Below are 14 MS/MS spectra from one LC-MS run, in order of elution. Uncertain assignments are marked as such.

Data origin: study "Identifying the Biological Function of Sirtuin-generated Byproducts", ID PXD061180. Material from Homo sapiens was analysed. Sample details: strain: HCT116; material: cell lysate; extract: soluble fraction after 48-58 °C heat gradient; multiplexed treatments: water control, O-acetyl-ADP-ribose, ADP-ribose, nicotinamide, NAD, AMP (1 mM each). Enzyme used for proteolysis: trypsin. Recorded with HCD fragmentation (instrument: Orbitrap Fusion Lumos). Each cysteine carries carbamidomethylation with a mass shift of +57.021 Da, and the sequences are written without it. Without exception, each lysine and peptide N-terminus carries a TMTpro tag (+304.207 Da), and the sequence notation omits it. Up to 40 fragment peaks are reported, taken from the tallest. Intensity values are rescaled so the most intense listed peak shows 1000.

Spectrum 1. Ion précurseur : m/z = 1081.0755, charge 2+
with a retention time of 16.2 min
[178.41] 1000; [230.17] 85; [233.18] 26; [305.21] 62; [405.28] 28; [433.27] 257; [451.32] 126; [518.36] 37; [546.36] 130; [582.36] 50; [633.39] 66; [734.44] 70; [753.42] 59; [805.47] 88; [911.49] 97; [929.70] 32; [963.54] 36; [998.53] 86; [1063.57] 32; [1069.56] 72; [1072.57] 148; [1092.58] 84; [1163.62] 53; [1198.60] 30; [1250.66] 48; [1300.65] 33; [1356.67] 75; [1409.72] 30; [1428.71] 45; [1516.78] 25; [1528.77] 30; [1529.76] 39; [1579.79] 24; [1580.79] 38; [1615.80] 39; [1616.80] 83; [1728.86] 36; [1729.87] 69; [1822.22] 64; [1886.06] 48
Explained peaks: y1+ (451.32), y2+ (582.36), y4+ (753.42), y6+ (911.49), y7+ (998.53), y8+ (1069.56), y9+ (1198.60), y11+ (1356.67), y13+ (1528.77), y14+ (1615.80), y15+ (1728.86), b1+ (433.27), b2+ (546.36), b3+ (633.39), b4+ (734.44), b5+ (805.47), b7+ (963.54), b8+ (1092.58), b9+ (1163.62), b10+ (1250.66), b14+ (1579.79), a1+ (405.28), a2+ (518.36), precursor-NH3++ (1072.57), intact tag (305.21), y13+ isotope (1529.76), b14+ isotope (1580.79), y15+ isotope (1729.87)
First choice: QISTAGTEASGTGNMK [confident]

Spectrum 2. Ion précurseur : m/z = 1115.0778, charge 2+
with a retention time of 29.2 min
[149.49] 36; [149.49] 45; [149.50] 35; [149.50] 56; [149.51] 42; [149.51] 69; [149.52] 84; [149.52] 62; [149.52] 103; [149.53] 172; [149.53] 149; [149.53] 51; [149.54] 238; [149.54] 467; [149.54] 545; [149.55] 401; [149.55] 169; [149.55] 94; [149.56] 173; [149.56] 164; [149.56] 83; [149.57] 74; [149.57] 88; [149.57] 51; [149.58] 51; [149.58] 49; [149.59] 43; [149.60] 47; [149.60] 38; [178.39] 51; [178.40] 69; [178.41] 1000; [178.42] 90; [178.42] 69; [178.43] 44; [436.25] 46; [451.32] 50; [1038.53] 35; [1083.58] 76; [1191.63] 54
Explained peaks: no ion series assigned
First choice: not identified

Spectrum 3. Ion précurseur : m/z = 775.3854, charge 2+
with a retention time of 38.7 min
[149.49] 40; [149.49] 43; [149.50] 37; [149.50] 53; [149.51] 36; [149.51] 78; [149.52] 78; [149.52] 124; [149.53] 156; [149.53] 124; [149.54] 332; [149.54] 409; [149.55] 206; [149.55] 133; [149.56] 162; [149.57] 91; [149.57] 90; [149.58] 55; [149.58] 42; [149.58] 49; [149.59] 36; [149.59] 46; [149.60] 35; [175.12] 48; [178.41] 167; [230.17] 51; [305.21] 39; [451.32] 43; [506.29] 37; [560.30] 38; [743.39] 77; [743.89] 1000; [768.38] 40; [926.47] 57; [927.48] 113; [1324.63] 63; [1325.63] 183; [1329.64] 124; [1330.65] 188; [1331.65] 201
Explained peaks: y1+ (175.12), y8+ (926.47), b3-CH4SO+ (560.30), precursor-CH4SO++ (743.39), intact tag (305.21)
First choice: GM(+15.99)DVAASEFFR [tentative]

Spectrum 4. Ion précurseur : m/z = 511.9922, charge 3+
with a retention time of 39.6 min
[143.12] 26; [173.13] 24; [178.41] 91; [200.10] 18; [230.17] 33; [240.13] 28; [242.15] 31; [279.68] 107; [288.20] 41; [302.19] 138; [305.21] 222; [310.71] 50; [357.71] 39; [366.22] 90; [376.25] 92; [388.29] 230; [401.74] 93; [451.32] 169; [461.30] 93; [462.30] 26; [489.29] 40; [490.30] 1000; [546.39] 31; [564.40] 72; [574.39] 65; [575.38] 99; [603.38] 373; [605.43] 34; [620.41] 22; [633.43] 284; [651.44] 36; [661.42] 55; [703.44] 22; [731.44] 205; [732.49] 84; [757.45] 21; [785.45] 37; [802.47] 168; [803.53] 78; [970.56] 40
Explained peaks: y1+ (451.32), y2+ (564.40), y3+ (633.43), y4+ (732.49), y5+ (803.53), b1+ (376.25), b2+ (490.30), b3+ (603.38), b4+ (731.44), b5+ (802.47), b7+ (970.56), y2-H2O+ (546.39), b5-NH3+ (785.45), a2+ (462.30), a3+ (575.38), a4+ (703.44), internal QA (200.10), internal AVS(-18.01) (240.13), internal IQ (242.15), intact tag (305.21)
First choice: ANIQAVS(-18.01)LK [fairly confident]

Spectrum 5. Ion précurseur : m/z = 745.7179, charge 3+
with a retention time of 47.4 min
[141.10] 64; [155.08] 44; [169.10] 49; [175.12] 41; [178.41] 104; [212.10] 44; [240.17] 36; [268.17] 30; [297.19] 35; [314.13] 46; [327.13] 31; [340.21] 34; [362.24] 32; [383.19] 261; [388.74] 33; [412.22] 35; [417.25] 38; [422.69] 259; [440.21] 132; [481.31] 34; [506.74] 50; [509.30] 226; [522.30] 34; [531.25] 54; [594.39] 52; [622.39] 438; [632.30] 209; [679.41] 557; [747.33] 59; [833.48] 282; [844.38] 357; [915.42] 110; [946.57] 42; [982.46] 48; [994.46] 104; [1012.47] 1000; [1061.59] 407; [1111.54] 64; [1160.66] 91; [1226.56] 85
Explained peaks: y1+ (175.12), b1+ (362.24), b2+ (509.30), b3+ (622.39), b4+ (679.41), b6+ (833.48), a2+ (481.31), a3+ (594.39), internal GPG (212.10), internal IGP (268.17), internal DVPA (383.19)
First choice: GFIGPGVDVPAPDMNTGER isolated at M+2 [leaning]

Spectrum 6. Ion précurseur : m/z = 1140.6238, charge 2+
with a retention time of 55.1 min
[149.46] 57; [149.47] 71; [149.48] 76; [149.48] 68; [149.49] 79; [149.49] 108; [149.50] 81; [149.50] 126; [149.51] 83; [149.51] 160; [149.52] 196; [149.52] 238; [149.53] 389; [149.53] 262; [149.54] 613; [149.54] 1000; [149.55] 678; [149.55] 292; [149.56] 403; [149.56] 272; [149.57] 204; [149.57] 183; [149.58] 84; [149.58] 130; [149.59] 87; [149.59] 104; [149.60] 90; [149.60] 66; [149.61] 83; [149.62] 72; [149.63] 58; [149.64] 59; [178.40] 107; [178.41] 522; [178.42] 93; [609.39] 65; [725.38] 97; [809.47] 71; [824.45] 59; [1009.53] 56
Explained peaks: y3+ (609.39), y5+ (809.47), b3+ (725.38), b4+ (824.45), b6+ (1009.53)
First choice: EYQVGQLYSVAEASK [tentative]

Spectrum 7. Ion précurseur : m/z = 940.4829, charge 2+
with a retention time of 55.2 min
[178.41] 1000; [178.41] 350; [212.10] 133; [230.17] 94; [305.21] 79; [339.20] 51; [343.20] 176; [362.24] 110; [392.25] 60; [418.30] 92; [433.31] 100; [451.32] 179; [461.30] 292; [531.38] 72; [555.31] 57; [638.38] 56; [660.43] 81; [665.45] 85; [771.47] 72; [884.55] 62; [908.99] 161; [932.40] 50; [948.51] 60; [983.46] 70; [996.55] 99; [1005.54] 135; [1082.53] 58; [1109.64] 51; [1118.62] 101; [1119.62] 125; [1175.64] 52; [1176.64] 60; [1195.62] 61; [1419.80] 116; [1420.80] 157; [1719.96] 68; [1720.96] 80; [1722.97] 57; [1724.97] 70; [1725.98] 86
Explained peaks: y3+ (343.20), b1+ (418.30), b2+ (531.38), b3+ (660.43), b5+ (948.51), b6+ (1005.54), b7+ (1118.62), b8+ (1175.64), intact tag (305.21), b7+ isotope (1119.62), b8+ isotope (1176.64)
First choice: IIECQGIGM(+15.99)TNPNL [confident]

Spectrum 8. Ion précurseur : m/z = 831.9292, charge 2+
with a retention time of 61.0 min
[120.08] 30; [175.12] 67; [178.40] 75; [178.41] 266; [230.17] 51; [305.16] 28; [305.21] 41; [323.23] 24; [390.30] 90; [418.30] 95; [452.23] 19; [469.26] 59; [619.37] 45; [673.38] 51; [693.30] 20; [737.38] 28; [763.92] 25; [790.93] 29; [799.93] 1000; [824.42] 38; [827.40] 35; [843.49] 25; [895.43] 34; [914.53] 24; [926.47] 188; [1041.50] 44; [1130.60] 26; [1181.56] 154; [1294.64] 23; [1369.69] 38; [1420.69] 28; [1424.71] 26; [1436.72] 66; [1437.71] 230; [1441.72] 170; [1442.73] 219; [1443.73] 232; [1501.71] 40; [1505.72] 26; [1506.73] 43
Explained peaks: y1+ (175.12), y3+ (469.26), y7+ (827.40), y8+ (926.47), y9+ (1041.50), b1+ (418.30), b4+ (737.38), y2-NH3+ (305.16), y3-NH3+ (452.23), y11-CH4SO+ (1181.56), b4-CH4SO+ (673.38), b6-CH4SO+ (843.49), b7-CH4SO+ (914.53), b9-CH4SO+ (1130.60), a1+ (390.30), precursor-CH4SO++ (799.93), imm F (120.08), intact tag (305.21)
First choice: IGM(+15.99)DVAASEFFR [confident]

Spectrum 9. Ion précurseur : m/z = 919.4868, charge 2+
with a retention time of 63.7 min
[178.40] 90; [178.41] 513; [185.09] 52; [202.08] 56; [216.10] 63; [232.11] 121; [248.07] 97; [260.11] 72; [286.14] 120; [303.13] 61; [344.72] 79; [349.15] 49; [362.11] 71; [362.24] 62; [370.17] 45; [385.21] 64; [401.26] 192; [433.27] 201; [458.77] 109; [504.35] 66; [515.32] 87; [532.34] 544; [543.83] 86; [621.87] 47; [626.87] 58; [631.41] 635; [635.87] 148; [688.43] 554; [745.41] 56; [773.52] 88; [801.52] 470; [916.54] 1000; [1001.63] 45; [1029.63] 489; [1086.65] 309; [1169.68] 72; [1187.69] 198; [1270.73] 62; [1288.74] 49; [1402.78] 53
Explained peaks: y3+ (349.15), b1+ (362.24), b2+ (433.27), b3+ (532.34), b4+ (631.41), b5+ (688.43), b6+ (801.52), b7+ (916.54), b8+ (1029.63), b9+ (1086.65), b10+ (1187.69), b11+ (1288.74), b12+ (1402.78), b10-H2O+ (1169.68), b11-H2O+ (1270.73), a3+ (504.35), a6+ (773.52), a8+ (1001.63), internal NS (202.08), internal TN (216.10), internal CV-CO (232.11), internal SC (248.07), internal CV (260.11), internal GID (286.14), internal TNS (303.13), internal NSC (362.11), internal VGID (385.21)
First choice: GAVVGIDLGTTNSCVA [confident]

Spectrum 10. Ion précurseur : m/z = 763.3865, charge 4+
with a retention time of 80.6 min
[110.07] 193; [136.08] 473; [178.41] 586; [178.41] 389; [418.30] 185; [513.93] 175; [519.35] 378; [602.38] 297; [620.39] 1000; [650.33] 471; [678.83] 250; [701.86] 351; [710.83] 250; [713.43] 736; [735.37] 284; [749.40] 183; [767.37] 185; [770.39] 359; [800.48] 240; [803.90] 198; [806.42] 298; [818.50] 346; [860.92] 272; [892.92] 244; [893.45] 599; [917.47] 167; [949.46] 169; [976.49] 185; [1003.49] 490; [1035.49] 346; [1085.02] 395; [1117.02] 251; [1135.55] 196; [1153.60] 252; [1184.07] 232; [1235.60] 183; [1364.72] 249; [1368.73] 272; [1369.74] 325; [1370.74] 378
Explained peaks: no ion series assigned
First choice: none found

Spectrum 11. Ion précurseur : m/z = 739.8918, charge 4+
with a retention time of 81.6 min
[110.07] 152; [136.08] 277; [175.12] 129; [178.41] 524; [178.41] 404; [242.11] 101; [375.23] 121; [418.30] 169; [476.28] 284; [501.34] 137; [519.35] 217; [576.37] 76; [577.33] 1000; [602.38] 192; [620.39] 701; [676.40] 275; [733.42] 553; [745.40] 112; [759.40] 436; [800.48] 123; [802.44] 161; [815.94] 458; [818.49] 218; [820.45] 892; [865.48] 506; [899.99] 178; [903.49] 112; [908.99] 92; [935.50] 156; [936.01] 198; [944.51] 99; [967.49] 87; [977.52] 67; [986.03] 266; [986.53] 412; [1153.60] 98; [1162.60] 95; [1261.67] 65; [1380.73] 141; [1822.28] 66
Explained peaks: y1+ (175.12), y3+ (375.23), y4+ (476.28), y5+ (577.33), y6+ (676.40), y7+ (733.42), y8+ (820.45), y9+ (967.49), b1+ (418.30), b2+ (519.35), b3+ (620.39), b5+ (818.49), b8+ (1153.60), b10+ (1380.73), b11++ (759.40), b12++ (815.94), b13++ (865.48), b14++ (908.99), b15++ (944.51), y8-H2O+ (802.44), y9-CH4SO+ (903.49), y12-CH4SO+ (1162.60), y13-CH4SO+ (1261.67), b2-H2O+ (501.34), b3-H2O+ (602.38), b5-H2O+ (800.48), b14-H2O++ (899.99), b15-H2O++ (935.50), b16-H2O++ (986.03), imm H (110.07), imm Y (136.08), b15-H2O++ isotope (936.01), b16-H2O++ isotope (986.53)
First choice: LTTPTYGDLNHLVSATM(+15.99)SGVTTSLR isolated at M+1 [confident]

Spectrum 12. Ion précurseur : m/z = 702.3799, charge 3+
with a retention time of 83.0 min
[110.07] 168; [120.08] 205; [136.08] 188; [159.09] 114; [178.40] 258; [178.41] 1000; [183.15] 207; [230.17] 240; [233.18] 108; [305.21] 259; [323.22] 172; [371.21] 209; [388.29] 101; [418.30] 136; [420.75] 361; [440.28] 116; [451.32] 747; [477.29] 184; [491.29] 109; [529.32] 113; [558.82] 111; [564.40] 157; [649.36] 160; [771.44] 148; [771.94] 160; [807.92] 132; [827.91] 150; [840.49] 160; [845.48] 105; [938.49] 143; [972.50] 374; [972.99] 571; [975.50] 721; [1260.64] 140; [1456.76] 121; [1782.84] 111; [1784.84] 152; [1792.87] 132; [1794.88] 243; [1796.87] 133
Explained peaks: no ion series assigned
First choice: no peptide assigned

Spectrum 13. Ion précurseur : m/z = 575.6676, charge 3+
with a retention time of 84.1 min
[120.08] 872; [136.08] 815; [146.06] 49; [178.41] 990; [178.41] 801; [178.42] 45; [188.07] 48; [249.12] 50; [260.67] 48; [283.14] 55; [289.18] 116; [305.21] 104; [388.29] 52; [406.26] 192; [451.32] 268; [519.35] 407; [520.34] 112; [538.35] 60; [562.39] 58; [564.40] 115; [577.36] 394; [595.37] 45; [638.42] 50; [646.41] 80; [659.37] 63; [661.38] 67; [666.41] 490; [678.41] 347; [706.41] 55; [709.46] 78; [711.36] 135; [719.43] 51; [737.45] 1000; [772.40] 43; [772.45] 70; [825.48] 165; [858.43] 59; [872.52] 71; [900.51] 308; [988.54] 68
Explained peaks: no ion series assigned
First choice: no reliable match

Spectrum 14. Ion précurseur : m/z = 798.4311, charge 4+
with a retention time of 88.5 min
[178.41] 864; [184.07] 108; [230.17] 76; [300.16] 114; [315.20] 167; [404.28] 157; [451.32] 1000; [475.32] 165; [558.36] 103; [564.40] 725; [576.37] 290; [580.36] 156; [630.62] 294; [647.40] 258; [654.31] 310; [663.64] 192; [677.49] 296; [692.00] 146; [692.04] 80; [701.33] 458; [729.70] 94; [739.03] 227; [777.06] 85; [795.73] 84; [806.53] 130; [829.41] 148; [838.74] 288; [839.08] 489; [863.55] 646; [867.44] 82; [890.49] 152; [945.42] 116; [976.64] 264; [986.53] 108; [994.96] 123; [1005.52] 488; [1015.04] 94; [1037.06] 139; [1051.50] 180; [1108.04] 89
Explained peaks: y1+ (451.32), y2+ (564.40), y3+ (677.49), y4+ (806.53), y5+ (863.55), y6+ (976.64), y16++ (986.53), y17++ (1037.06), b1+ (404.28), b2+ (475.32), b3+ (576.37), b4+ (647.40), b6+ (890.49), b7+ (1005.52), b3-H2O+ (558.36), internal IGE (300.16)
First choice: VATAQDDITGDGTTSNVLIIGELLK with a calcium ion in place of two protons (+37.947 Da); the site is not settled [fairly confident]